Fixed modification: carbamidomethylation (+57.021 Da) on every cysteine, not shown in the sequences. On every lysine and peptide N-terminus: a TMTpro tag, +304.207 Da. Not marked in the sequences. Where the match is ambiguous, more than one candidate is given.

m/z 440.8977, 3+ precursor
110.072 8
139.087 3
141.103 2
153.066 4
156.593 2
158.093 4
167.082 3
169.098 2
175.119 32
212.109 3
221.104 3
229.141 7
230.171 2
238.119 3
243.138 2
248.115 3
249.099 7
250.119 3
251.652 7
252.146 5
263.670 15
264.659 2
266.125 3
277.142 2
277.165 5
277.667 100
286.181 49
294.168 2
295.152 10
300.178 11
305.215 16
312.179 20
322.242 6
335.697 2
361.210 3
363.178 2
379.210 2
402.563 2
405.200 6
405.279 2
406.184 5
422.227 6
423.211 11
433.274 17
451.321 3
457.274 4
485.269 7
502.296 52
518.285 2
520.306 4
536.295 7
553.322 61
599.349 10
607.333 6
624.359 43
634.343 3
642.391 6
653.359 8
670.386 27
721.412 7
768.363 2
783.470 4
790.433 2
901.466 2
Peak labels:
m/z 175.119: y1
m/z 312.179: y2
m/z 156.593: y2²⁺
m/z 553.322: y4
m/z 277.165: y4²⁺
m/z 624.359: y5
m/z 721.412: y6
m/z 361.210: y6²⁺
m/z 433.274: b1
m/z 768.363: b4
m/z 158.093: y1-NH3
m/z 294.168: y2-H2O
m/z 295.152: y2-NH3
m/z 422.227: y3-H2O
m/z 423.211: y3-NH3
m/z 212.109: y3-NH3²⁺
m/z 536.295: y4-NH3
m/z 607.333: y5-NH3
m/z 790.433: y7-H3PO4
m/z 502.296: b2-H3PO4
m/z 599.349: b3-H3PO4
m/z 670.386: b4-H3PO4
m/z 783.470: b5-H3PO4
m/z 405.279: a1
m/z 141.103: PA-CO internal
m/z 169.098: PA internal
m/z 266.125: QH internal
m/z 379.210: LQH internal
m/z 110.072: H immonium
m/z 305.215: cleaved tag
ID: QS(+79.97)PALQHR
Conf.: 0.99
Mods: phosphorylation on S2 | Formula: C47[13C]7H91N16[15N]2O18P | Precursor error: +3.1 ppm | Intensity explained: 56% | Bonds covered: 6 of 7 | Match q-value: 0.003 | Protein's organism: Mus musculus | Measured neutral mass: 1319.671 Da

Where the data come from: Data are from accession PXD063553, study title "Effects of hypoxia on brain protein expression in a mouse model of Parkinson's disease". organism=Mus musculus. Recorded for this sample: strain: C57BL/6J; material: substantia nigra; extract: phosphopeptide enrichment (Fe-NTA); method: TMTpro multiplex, Orbitrap LC-MS/MS; mixed conditions: alpha-synuclein monomer or preformed fibril injection, normoxia (21% oxygen) or hypoxia (11% oxygen). Proteins were digested with trypsin. The experiment used HCD for fragmentation.